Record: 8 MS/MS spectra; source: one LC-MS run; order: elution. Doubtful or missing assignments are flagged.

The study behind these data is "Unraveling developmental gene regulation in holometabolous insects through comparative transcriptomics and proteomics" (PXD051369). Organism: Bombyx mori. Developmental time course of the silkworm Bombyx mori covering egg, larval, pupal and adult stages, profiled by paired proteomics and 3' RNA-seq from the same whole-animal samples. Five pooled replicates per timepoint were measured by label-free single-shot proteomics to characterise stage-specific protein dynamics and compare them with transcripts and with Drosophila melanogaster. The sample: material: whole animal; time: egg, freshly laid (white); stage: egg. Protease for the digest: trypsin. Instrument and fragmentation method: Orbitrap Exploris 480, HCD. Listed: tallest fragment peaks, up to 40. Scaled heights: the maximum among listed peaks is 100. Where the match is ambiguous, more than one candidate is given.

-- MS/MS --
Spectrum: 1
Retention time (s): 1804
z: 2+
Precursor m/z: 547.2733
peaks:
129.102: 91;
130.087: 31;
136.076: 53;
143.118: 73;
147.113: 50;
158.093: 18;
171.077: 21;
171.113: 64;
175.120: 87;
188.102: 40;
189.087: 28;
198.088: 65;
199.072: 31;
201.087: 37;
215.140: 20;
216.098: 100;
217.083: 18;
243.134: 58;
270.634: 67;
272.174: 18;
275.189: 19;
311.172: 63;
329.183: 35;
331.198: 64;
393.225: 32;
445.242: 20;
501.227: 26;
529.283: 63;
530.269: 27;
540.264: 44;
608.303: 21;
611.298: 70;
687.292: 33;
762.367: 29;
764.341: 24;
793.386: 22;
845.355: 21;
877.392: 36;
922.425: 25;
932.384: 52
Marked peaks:
y_1-H2O 129.102
y_1-NH3 130.087
Y immonium 136.076
a_2 143.118
y_1 147.113
b_2 171.113
y_3 331.198
y_4 445.242
y_5 608.303
y_7 793.386
y_8 922.425
First choice: VAENAYNPSK picked at isotope +1
Probability: 0.99
Next best: none
Share of listed intensity explained: 30%
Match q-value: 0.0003

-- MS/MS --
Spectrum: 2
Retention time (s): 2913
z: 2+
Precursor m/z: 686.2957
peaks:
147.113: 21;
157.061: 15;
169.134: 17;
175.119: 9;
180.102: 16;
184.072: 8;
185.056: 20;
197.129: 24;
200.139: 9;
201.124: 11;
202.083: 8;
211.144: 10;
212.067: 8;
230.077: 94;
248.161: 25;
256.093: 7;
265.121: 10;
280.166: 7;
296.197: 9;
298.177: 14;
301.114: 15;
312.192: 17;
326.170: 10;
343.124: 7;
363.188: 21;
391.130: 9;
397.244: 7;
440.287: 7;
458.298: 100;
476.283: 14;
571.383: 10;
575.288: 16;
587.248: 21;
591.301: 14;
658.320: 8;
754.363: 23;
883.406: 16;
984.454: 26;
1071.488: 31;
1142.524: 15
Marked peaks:
y_1 147.113
a_2 202.083
b_2-H2O 212.067
b_2 230.077
b_3 301.114
y_3 363.188
y_5 591.301
y_6 754.363
y_7 883.406
y_8 984.454
y_9 1071.488
y_10 1142.524
First choice: N[Deamidated]NASTEYDLSEK
Probability: 0.45
Next best: NN[Deamidated]ASTEYDLSEK (0.45)

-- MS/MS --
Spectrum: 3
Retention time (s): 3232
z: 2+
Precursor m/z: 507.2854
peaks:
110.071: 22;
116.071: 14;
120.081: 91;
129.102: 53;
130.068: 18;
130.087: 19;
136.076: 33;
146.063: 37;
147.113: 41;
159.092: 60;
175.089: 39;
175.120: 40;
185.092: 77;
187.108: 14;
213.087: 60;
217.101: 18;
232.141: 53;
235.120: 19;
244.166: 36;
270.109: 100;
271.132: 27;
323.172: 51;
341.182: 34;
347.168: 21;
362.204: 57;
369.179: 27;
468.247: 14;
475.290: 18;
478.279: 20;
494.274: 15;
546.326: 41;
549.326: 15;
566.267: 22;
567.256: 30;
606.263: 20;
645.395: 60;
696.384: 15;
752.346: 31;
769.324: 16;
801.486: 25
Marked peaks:
y_1-H2O 129.102
y_1-NH3 130.087
y_1 147.113
a_2 185.092
b_2 213.087
b_3 270.109
a_4 341.182
y_3 362.204
b_4 369.179
b_5 468.247
y_4 475.290
y_5 546.326
y_6 645.395
y_8 801.486
First choice: [Delta:H(2)C(2)]-ADGVVAISQK
Probability: 0.85
Next best: something unlisted (0.15)
Share of listed intensity explained: 45%
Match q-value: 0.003

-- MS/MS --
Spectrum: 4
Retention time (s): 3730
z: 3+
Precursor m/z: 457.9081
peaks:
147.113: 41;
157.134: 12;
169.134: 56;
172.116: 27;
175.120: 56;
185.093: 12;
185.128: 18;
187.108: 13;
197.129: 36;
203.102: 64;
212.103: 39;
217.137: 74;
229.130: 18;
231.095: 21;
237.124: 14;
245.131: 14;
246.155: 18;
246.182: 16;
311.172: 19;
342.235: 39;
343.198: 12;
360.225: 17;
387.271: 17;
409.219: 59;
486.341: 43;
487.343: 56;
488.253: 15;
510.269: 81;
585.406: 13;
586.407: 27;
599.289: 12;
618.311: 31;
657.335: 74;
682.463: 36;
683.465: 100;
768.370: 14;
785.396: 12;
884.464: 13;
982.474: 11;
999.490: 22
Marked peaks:
y_1 175.120
a_2 217.137
y_2-NH3 229.130
b_2 245.131
y_2 246.155
int KDV 343.198
y_3 409.219
b_4 488.253
y_4 510.269
y_5 657.335
y_6-NH3 768.370
y_6 785.396
y_7 884.464
y_8 999.490
First choice: MIKDVQFTYAR
Probability: 0.99
Next best: none
Share of listed intensity explained: 38%
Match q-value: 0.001

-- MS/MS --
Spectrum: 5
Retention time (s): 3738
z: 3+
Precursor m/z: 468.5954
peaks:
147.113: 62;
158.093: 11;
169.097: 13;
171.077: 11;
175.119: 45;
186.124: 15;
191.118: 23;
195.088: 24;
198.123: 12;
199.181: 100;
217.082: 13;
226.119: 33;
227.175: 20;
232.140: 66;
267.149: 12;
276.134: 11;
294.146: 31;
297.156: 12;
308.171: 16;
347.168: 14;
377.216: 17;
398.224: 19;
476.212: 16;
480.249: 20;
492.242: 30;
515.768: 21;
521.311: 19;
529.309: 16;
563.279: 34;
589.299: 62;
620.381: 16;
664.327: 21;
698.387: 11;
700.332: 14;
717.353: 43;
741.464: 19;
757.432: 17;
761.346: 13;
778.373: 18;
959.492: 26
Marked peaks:
y_1 147.113
y_4 521.311
b_10-H2O²⁺ 563.279
y_5 620.381
y_6 757.432
First choice: KTDTSLHVFNLK picked at isotope +1
Probability: 0.70
Next best: something unlisted (0.30)

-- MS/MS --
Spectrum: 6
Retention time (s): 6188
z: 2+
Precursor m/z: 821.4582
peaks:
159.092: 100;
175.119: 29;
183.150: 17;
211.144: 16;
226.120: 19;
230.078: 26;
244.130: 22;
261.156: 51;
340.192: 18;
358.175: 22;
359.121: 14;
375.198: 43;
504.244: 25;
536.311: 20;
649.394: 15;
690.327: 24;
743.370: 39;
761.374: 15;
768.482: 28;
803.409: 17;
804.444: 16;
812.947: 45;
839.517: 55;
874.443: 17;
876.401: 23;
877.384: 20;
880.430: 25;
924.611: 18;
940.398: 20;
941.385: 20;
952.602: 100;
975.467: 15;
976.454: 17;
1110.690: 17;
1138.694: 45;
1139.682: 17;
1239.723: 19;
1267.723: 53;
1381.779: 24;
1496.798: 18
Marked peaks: none made
First choice: no confident match

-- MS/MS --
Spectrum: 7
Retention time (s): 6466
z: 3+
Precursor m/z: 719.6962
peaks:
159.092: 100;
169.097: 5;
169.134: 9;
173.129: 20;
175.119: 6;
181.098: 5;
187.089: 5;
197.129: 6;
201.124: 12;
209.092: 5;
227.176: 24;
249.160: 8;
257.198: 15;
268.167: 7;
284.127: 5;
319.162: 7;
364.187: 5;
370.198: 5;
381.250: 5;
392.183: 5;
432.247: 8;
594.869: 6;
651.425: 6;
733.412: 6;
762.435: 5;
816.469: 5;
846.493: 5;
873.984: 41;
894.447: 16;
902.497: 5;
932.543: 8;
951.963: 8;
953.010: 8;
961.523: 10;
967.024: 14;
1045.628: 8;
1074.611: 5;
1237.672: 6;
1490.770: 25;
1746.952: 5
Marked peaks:
a_2 227.176
y_3 319.162
b_3 370.198
y_4 432.247
y_16²⁺ 894.447
y_17²⁺ 951.963
First choice: [Acetyl]-VIDPALYVARPEDEDLGDK
Probability: 0.35
Next best: something unlisted (0.65)

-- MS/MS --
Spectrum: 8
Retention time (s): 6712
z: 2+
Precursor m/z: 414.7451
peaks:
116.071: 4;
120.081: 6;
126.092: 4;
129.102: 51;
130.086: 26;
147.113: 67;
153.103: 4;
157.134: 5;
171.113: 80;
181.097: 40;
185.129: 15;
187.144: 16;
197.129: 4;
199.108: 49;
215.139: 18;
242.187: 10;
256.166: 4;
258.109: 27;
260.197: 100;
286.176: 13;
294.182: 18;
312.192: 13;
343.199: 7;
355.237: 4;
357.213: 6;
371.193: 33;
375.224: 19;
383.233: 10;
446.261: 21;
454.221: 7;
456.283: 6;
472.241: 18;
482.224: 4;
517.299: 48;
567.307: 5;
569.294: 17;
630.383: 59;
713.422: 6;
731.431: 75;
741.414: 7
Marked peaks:
y_1-H2O 129.102
y_1-NH3 130.086
y_1 147.113
int LA-CO 157.134
a_2 171.113
b_2-H2O 181.097
int LA 185.129
int TL-CO 187.144
int TL-H2O 197.129
b_2 199.108
int TL 215.139
y_2-H2O 242.187
int LAA 256.166
int AAD 258.109
y_2 260.197
int TLA 286.176
b_3-H2O 294.182
b_3 312.192
a_4 355.237
y_3-H2O 357.213
int LAAD 371.193
y_3 375.224
b_4 383.233
y_4 446.261
y_5 517.299
b_6 569.294
y_6 630.383
y_7-H2O 713.422
y_7 731.431
First choice: PTLAADLK
Probability: 0.99
Next best: none
Share of listed intensity explained: 92%
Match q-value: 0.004